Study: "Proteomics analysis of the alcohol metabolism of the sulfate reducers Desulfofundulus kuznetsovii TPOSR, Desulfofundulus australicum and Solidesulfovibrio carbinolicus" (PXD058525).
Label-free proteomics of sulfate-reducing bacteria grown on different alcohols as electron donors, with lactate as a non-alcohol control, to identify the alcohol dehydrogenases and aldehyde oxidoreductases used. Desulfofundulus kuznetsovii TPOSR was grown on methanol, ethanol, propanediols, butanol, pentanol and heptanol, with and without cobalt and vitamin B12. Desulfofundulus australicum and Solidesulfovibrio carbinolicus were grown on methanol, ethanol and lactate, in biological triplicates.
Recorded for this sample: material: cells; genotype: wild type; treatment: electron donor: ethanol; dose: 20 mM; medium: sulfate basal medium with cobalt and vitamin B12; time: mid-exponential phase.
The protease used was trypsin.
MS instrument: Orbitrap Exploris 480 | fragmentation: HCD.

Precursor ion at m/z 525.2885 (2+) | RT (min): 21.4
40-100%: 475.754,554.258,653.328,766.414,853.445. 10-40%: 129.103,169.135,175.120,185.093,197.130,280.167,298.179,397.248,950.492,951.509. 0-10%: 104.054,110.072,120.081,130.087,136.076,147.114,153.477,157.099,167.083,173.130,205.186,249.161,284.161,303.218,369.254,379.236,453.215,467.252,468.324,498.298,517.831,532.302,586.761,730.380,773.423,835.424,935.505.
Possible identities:
- VPSLVTYDR, probability 99%
Mass error: +6.8 ppm | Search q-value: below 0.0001 | Protein: 4-hydroxythreonine-4-phosphate dehydrogenase PdxA (pdxA, A0A4P6HKL7) | Position in protein: 183-191 | Neutral mass: 1048.562 Da | Residues the ladder does not order: Y7-D8
Fragment assignments:
* 136.076 = immonium Y
* 157.099 = PS-CO internal
* 167.083 = PS-H2O internal
* 169.135 = a2
* 175.120 = y1
* 185.093 = PS internal
* 197.130 = b2
* 280.167 = PSL-H2O internal
* 284.161 = b3
* 298.179 = PSL internal
* 369.254 = a4
* 379.236 = b4-H2O
* 397.248 = b4
* 453.215 = y3
* 475.754 = y8 2+
* 498.298 = PSLVT internal
* 554.258 = y4
* 653.328 = y5
* 766.414 = y6
* 853.445 = y7
* 950.492 = y8